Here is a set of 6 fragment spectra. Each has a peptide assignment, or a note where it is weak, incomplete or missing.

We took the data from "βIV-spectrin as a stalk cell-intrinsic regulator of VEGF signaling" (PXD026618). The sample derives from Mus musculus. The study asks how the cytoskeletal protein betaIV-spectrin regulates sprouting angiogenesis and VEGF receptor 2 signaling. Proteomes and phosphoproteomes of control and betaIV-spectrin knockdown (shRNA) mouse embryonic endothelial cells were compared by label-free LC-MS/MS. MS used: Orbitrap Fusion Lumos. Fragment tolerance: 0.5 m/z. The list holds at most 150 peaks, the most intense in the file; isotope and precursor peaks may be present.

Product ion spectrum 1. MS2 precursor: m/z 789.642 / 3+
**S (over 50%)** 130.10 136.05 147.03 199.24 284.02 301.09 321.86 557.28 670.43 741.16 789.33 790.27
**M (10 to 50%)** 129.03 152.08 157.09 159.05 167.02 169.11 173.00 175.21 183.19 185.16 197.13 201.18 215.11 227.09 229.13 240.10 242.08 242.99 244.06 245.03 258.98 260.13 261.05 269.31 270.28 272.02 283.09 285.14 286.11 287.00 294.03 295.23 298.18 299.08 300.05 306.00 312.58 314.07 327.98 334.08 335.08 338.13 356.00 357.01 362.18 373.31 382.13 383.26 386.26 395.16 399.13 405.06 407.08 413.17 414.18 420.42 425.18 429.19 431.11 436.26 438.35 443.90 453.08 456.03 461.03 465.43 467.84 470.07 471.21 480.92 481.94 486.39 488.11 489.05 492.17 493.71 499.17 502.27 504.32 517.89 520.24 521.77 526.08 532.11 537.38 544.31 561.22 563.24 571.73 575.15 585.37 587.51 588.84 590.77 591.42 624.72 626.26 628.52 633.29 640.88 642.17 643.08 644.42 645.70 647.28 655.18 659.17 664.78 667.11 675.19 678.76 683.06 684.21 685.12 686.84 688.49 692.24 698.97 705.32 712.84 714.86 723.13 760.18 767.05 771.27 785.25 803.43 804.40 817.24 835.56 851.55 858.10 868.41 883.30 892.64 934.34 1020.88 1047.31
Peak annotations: 147.03 y1 +K, 260.13 y2 +L, 373.31 y3 +I, 486.39 y4 +L, 587.51 y5 +T, 688.49 y6 +T, 803.43 y7 +D, 934.34 y8 +M, 692.24 y11^2+ +DS[+79.9663]S[+79.9663], 286.11 b2 +ER, 488.11 b4 +SD, 655.18 b5 +S[+79.9663], 883.30 b7 +LD, 557.28 b5-H3PO4, 785.25 b7-H3PO4, 804.40 y7 isotope
Ranking:
#1 ERSDS[+79.9663]LDTDS[+79.9663]S[+79.9663]MDTTLILK 30%
#2 ERSDS[+79.9663]LDT[+79.9663]DSS[+79.9663]MDTTLILK 20%
#3 ERSDS[+79.9663]LDT[+79.9663]DS[+79.9663]SMDTTLILK 10%
#4 ERSDSLDT[+79.9663]DS[+79.9663]S[+79.9663]MDTTLILK 10%
Localization is not certain.

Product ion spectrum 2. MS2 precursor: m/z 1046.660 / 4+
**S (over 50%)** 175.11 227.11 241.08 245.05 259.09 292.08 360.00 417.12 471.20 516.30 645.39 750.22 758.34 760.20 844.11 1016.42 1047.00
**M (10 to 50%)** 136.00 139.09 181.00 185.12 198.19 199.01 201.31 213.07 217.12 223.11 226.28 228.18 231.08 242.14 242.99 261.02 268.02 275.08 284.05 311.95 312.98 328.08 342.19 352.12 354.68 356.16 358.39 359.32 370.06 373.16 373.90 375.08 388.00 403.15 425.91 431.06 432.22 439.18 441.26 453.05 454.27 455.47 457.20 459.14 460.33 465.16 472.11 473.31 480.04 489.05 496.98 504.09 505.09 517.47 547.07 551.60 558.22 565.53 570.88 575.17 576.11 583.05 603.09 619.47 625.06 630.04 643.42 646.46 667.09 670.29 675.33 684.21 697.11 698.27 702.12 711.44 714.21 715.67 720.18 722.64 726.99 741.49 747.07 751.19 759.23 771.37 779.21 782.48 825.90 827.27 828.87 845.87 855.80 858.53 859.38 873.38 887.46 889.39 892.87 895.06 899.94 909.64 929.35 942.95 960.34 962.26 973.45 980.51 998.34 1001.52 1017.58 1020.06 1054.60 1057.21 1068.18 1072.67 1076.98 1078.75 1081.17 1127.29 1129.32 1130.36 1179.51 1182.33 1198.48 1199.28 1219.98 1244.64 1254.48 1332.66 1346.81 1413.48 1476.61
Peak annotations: nothing assigned
Ranking: not identified

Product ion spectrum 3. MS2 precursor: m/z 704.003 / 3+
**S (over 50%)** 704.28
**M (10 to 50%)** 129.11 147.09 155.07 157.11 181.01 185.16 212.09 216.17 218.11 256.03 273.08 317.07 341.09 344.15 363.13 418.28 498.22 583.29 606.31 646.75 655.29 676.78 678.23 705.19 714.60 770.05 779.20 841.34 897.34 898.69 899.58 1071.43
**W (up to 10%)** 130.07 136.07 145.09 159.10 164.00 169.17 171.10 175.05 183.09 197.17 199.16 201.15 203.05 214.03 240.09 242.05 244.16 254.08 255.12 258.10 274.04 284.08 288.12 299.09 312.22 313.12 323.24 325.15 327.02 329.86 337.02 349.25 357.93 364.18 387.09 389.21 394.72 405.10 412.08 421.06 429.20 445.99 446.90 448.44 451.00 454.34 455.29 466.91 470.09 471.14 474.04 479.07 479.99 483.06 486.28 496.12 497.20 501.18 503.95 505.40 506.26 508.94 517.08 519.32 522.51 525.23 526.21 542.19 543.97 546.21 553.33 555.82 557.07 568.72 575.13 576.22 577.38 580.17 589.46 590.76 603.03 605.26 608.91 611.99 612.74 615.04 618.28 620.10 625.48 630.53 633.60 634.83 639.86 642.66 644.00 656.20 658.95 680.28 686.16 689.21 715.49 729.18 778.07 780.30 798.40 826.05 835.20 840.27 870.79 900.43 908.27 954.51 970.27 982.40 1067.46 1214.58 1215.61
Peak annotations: 147.09 y1 +K, 218.11 y2 +A, 216.17 b2 +SQ, 273.08 b3 +G, 344.15 b4 +A, 798.40 b8, 897.34 b17^2+, 982.40 b19^2+ +VA, 129.11 y1-H2O, 201.15 y2-NH3, 1214.58 y12-H3PO4, 714.60 y14-H3PO4^2+, 256.03 b3-NH3, 136.07 imm. Y
Ranking:
#1 SQGAIQGRPPYAAS[+79.9663]AEEVAK 99%
Intensity explained: 13% | Cleavages seen: 7 of 19 | Species: Mus musculus

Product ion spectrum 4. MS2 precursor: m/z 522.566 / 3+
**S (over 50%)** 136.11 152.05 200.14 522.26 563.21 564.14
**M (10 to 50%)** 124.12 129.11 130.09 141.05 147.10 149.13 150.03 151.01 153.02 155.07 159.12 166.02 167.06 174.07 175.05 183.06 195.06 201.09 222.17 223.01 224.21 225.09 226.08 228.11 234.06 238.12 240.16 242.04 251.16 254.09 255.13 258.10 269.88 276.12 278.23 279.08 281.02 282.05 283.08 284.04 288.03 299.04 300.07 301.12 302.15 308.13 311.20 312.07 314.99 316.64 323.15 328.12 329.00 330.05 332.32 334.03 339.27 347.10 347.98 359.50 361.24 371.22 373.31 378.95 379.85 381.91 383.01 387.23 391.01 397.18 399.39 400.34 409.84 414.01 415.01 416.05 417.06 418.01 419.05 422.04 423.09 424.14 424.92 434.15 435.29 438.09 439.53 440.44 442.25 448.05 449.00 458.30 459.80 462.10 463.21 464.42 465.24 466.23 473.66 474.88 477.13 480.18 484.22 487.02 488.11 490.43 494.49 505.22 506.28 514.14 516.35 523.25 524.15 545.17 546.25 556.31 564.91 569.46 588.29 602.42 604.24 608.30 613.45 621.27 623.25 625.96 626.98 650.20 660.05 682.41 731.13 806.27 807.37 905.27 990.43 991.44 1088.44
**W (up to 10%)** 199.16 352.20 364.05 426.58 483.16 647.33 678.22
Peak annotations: 147.10 y1 +K, 276.12 y2 +E, 347.10 y3 +A, 174.07 y3^2+, 434.15 y4 +S, 563.21 y5 +E, 516.35 y9^2+, 1088.44 y10 +G, 545.17 y10^2+, 613.45 y11^2+ +H, 228.11 b2 +NI, 129.11 y1-H2O, 200.14 a2, 435.29 y4 isotope
Ranking:
#1 NIIHGSDS[+79.9663]VESAEK 55%
#2 NIIHGS[+79.9663]DSVESAEK 40%
Localization is not certain.
Species: Mus musculus

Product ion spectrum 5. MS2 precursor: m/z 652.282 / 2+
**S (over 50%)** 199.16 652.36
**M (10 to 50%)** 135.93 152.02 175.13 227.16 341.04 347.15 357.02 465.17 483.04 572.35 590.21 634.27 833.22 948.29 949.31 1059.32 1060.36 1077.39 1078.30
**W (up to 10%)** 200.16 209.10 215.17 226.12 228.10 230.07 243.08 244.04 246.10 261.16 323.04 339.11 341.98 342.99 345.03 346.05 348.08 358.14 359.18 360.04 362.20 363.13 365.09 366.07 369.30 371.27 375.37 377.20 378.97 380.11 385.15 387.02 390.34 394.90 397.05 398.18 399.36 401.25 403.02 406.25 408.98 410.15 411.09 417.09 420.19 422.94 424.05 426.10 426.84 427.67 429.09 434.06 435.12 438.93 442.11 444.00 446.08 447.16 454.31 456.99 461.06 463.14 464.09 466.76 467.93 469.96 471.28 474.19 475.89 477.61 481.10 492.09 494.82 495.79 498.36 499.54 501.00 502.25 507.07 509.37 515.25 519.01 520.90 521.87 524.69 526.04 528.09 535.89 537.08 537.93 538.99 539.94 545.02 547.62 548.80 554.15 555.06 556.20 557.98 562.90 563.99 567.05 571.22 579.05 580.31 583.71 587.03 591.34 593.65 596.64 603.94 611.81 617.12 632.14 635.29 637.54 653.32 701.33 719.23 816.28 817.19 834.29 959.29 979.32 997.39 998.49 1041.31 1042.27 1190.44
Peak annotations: 175.13 y1 +R, 246.10 y2 +A, 347.15 y3 +T, 590.21 y4 +Y[+79.9663], 719.23 y5 +E, 833.22 y6 +N, 948.29 y7 +D, 1077.39 y8 +E, 1190.44 y9 +I, 227.16 b2 +LI, 471.28 b4 +ED, 701.33 y5-H2O, 816.28 y6-NH3, 209.10 b2-H2O, 1041.31 b8-NH3, 199.16 a2, 591.34 y4 isotope, 817.19 y6-NH3 isotope, 834.29 y6 isotope, 949.31 y7 isotope, 1078.30 y8 isotope
Ranking:
#1 LIEDNEY[+79.9663]TAR 98%
Intensity explained: 29% | Cleavages seen: 9 of 9

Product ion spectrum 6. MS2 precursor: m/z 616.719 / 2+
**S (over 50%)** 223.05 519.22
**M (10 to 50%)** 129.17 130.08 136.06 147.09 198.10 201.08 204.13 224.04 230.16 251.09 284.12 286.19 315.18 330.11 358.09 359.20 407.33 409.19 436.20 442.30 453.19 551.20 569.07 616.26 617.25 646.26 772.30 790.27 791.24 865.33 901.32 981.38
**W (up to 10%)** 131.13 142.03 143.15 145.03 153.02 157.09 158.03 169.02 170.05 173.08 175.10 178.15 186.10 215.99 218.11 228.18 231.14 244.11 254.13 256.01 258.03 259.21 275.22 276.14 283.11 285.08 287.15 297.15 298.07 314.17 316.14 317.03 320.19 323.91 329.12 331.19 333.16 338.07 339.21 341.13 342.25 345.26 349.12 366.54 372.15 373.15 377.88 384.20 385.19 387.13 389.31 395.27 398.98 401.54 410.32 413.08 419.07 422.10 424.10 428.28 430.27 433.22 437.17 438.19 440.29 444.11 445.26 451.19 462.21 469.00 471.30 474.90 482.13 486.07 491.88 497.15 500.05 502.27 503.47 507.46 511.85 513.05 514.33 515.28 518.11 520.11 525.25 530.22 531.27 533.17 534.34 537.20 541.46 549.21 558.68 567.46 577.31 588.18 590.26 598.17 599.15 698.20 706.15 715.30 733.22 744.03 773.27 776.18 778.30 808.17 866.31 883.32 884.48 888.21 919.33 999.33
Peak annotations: 147.09 y1 +K, 204.13 y2 +G, 333.16 y3 +E, 462.21 y4 +E, 577.31 y5 +D, 888.21 y8 +GSS[+79.9663], 588.18 y11^2+ +SAE, 145.03 b2 +GS, 345.26 b4 +AE, 129.17 y1-H2O, 315.18 y3-H2O, 646.26 y6-H3PO4, 733.22 y7-H3PO4, 790.27 y8-H3PO4, 919.33 y9-H3PO4, 999.33 y9-H2O, 198.10 b3-H2O, 384.20 b5-H2O, 791.24 y8-H3PO4 isotope
Ranking:
#1 GSAEGSS[+79.9663]DEEGK 70%
#2 GSAEGS[+79.9663]SDEEGK 30%
Localization is not certain.
Species: Mus musculus